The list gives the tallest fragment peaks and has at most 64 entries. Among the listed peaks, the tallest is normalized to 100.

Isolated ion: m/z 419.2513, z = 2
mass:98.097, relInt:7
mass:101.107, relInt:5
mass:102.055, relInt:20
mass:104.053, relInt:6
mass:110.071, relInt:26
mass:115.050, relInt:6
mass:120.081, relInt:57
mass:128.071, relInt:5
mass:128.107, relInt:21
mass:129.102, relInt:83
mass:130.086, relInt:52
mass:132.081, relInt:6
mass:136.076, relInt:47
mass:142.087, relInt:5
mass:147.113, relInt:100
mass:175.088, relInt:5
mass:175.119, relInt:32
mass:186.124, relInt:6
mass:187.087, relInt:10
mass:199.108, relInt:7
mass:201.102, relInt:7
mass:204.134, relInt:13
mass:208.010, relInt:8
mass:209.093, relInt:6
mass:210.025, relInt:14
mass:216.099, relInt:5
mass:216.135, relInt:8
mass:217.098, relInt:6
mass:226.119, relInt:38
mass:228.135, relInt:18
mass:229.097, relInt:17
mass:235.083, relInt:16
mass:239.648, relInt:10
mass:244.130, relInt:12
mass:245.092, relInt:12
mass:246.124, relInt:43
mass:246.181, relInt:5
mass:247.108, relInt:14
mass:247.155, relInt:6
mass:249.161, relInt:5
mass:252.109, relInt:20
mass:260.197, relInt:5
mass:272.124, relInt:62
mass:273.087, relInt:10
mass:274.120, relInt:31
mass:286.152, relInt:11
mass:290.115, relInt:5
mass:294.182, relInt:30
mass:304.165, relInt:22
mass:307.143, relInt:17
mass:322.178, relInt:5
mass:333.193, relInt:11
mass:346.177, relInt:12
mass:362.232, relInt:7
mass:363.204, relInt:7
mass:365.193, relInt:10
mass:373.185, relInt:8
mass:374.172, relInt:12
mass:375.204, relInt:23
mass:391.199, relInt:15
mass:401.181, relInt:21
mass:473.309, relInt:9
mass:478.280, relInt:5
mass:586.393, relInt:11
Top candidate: NHILNVK - 90%; or NHLLNVK - 10%
Modified residues: none
Elemental formula: C37H64N12O10
Precursor mass error: +1.4 ppm
Precursor neutral mass: 836.488 Da
Residues the ladder does not order: none
Ion assignments, taking the likeliest candidate:
ion	m/z
y_1	147.113
y_2	246.181
y_4	473.309
y_5	586.393
y_6++	362.232
b_2	252.109
b_3	365.193
b_4	478.280
y_1-H2O	129.102
y_1-NH3	130.086
b_2-NH3	235.083
immonium K	101.107
immonium H	110.071

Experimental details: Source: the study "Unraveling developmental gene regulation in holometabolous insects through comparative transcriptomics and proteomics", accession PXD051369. Species of origin: Bombyx mori. Developmental time course of the silkworm Bombyx mori covering egg, larval, pupal and adult stages, profiled by paired proteomics and 3' RNA-seq from the same whole-animal samples. Five pooled replicates per timepoint were measured by label-free single-shot proteomics to characterise stage-specific protein dynamics and compare them with transcripts and with Drosophila melanogaster. Conditions of this sample: material: whole animal; time: egg, freshly laid (white); stage: egg. Protease used: trypsin. Instrument and fragmentation method: Orbitrap Exploris 480, HCD.